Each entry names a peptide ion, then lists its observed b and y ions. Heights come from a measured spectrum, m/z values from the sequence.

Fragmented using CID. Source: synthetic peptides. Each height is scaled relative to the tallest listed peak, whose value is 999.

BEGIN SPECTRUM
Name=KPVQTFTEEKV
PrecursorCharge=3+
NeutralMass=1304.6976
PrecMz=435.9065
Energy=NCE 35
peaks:
226.155 (60) = b2
227.145 (30) = b4(2+)
246.181 (30) = y2
252.637 (30) = y4(2+)
277.668 (50) = b5(2+)
303.161 (350) = y5(2+)
325.223 (70) = b3
351.203 (759) = b6(2+)
375.224 (130) = y3
376.695 (90) = y6(2+)
401.727 (230) = b7(2+)
427.219 (40) = y7(2+)
453.282 (70) = b4
466.248 (80) = b8(2+)
504.266 (300) = y4
530.769 (30) = b9(2+)
540.782 (30) = y9(2+)
554.330 (180) = b5
589.309 (10) = y10(2+)
594.817 (410) = b10(2+)
605.314 (999) = y5
701.398 (130) = b6
752.383 (30) = y6
802.446 (20) = b7
853.430 (10) = y7
END SPECTRUM

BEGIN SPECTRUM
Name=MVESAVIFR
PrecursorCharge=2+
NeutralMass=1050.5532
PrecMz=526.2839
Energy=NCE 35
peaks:
175.119 (60) = y1
231.116 (280) = b2
322.187 (190) = y2
360.159 (120) = b3
411.229 (30) = y7(2+)
435.271 (230) = y3
447.191 (70) = b4
460.764 (20) = y8(2+)
518.228 (210) = b5
534.340 (370) = y4
605.377 (130) = y5
617.296 (160) = b6
692.409 (300) = y6
730.380 (110) = b7
821.452 (999) = y7
877.449 (40) = b8
920.520 (70) = y8
END SPECTRUM

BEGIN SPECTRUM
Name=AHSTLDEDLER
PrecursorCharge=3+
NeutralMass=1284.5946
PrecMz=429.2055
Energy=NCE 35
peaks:
175.119 (120) = y1
199.095 (40) = b4(2+)
209.103 (80) = b2
255.637 (40) = b5(2+)
266.640 (90) = y4(2+)
296.135 (20) = b3
304.162 (579) = y2
313.151 (360) = b6(2+)
331.161 (110) = y5(2+)
377.672 (320) = b7(2+)
388.675 (210) = y6(2+)
397.183 (140) = b4
417.246 (999) = y3
435.185 (50) = b8(2+)
445.217 (20) = y7(2+)
491.727 (220) = b9(2+)
495.741 (30) = y8(2+)
510.267 (110) = b5
532.273 (470) = y4
556.249 (90) = b10(2+)
607.786 (110) = y10(2+)
625.294 (180) = b6
661.315 (90) = y5
754.337 (100) = b7
776.342 (30) = y6
869.364 (110) = b8
END SPECTRUM

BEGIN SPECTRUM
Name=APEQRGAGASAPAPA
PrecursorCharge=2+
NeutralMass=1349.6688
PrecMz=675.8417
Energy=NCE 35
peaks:
258.145 (10) = y3
355.198 (290) = y4
355.683 (40) = b7(2+)
426.198 (100) = b4
463.228 (20) = b10(2+)
498.746 (40) = b11(2+)
513.267 (60) = y6
547.273 (160) = b12(2+)
582.299 (470) = b5
584.304 (40) = y7
591.797 (10) = y13(2+)
631.318 (150) = b14(2+)
639.321 (20) = b6
640.323 (90) = y14(2+)
641.325 (80) = y8
710.358 (110) = b7
767.379 (70) = b8
769.384 (30) = y10
838.417 (190) = b9
925.449 (230) = b10
996.486 (999) = b11
1053.544 (30) = y12
1093.538 (10) = b12
1164.576 (809) = b13
1182.586 (20) = y13
END SPECTRUM

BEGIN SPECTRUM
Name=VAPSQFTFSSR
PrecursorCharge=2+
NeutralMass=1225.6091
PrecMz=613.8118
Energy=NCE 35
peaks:
496.251 (20) = y4
528.759 (999) = y9(2+)
564.278 (20) = y10(2+)
597.299 (20) = y5
744.367 (30) = y6
872.426 (10) = y7
1056.511 (40) = y9
END SPECTRUM

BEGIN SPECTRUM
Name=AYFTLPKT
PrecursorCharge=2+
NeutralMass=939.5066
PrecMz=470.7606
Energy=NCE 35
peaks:
235.108 (410) = b2
248.160 (20) = y2
345.213 (450) = y3
353.710 (210) = y6(2+)
382.176 (200) = b3
411.231 (170) = b7(2+)
435.242 (70) = y7(2+)
458.297 (190) = y4
483.224 (60) = b4
559.345 (400) = y5
596.308 (230) = b5
693.361 (30) = b6
706.413 (999) = y6
821.456 (80) = b7
END SPECTRUM

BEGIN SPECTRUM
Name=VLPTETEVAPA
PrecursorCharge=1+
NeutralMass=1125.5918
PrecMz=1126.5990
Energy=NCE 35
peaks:
411.260 (20) = b4
540.303 (20) = b5
641.350 (10) = b6
770.393 (60) = b7
869.461 (240) = b8
914.447 (50) = y9
940.499 (999) = b9
1037.551 (20) = b10
END SPECTRUM

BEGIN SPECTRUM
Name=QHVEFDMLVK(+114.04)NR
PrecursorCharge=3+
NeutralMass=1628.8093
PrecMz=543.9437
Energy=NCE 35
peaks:
175.119 (30) = y1
266.125 (80) = b2
289.162 (320) = y2
315.688 (440) = y4(2+)
365.193 (10) = b3
372.230 (280) = y5(2+)
437.750 (260) = y6(2+)
444.189 (60) = b7(2+)
494.236 (20) = b4
495.263 (50) = y7(2+)
500.731 (290) = b8(2+)
531.300 (999) = y3
550.266 (20) = b9(2+)
568.798 (80) = y8(2+)
630.368 (949) = y4
633.319 (110) = y9(2+)
641.304 (10) = b5
671.335 (60) = b10(2+)
682.853 (210) = y10(2+)
728.356 (20) = b11(2+)
743.452 (180) = y5
751.383 (10) = y11(2+)
756.331 (60) = b6
874.493 (30) = y6
887.372 (130) = b7
1000.456 (80) = b8
1099.524 (20) = b9
END SPECTRUM

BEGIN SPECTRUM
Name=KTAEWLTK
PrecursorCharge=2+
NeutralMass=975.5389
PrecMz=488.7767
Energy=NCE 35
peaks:
147.113 (20) = y1
230.150 (50) = b2
248.160 (70) = y2
361.245 (30) = y3
430.230 (40) = b4
547.324 (150) = y4
616.309 (20) = b5
676.366 (60) = y5
729.393 (80) = b6
747.404 (400) = y6
830.441 (240) = b7
848.451 (999) = y7
END SPECTRUM